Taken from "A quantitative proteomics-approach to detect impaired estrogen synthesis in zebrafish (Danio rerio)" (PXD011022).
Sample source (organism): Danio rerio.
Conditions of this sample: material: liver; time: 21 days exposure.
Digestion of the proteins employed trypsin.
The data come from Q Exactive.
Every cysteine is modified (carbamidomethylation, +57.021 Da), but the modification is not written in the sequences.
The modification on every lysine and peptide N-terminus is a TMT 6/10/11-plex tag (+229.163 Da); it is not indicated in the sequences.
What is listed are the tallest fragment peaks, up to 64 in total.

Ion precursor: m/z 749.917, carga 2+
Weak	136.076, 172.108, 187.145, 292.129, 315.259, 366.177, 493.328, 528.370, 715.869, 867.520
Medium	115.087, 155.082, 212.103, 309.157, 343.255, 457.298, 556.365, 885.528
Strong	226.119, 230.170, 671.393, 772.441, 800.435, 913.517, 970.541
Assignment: INVDEIGPQTLA (firm)
Taxon: Danio rerio; Neutral mass: 1497.819 Da; Peptide ends: one end was not made by the enzyme; Order not fixed by the main ion series: P8-A12
Annotation:
- 155.082: GP internal
- 226.119: PQ internal
- 230.170: whole tag
- 315.259: a1
- 343.255: b1
- 457.298: b2
- 528.370: a3
- 556.365: b3
- 671.393: b4
- 772.441: a5
- 800.435: b5
- 885.528: a6
- 913.517: b6
- 970.541: b7